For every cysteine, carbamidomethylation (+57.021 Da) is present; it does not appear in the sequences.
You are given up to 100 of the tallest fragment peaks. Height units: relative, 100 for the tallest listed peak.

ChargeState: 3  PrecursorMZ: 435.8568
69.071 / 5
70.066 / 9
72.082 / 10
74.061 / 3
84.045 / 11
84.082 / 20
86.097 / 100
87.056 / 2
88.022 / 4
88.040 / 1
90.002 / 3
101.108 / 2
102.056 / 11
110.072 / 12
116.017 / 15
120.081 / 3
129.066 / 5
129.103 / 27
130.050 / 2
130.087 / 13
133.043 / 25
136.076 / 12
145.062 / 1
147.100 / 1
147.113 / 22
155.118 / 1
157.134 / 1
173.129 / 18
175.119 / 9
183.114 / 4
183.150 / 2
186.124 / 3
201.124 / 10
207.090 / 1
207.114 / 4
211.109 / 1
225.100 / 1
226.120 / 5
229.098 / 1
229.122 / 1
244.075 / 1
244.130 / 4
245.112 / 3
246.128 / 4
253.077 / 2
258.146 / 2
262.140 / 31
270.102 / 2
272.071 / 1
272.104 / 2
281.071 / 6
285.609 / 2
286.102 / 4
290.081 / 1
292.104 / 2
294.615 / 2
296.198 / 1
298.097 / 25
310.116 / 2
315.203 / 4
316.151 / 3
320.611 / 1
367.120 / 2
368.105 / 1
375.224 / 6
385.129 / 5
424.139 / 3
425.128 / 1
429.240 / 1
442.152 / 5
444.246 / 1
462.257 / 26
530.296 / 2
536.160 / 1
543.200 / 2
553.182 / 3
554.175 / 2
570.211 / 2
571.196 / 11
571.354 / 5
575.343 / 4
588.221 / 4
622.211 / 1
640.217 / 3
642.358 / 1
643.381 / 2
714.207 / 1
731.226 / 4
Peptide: CHSGECISLDK
Match confidence: secure, 99%
Runners-up: none in contention
Chemical formula: C51H84N16O20S2
Precursor mass error: -0.3 ppm
Labelled peaks: 86.097 Imm-L/I, 262.140 y2, 129.103 y1-18, 462.257 y4, 298.097 b2, 133.043 a1, 147.113 y1, 84.082 Imm-K-17, 173.129 internal IS-28, 130.087 y1-17, 110.072 Imm-H, 571.196 b5, 84.045 Imm-E-18, 102.056 Imm-E, 201.124 internal IS, 375.224 y3, 385.129 b3, 442.152 b4, 575.343 y5, 244.130 y2-18, 286.102 b5^2, 183.114 internal IS-18, 731.226 b6, 424.139 b4-18, 553.182 b5-18, 316.151 internal SLD, 74.061 y1^2, 245.112 y2-17, 543.200 a5, 270.102 a2, 367.120 b3-18, 101.108 Imm-K, 225.100 internal HS, 145.062 internal SG, 429.240 internal ISLD, 229.122 internal LD, 272.071 internal EC-18, 88.040 Imm-D, 444.246 y4-18, 290.081 internal EC, 207.090 internal HS-18

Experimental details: Recorded for this sample: organism: Mus musculus; material: G1E-ΔEnh cells, anti-HA pulldown. MS instrument: Q Exactive.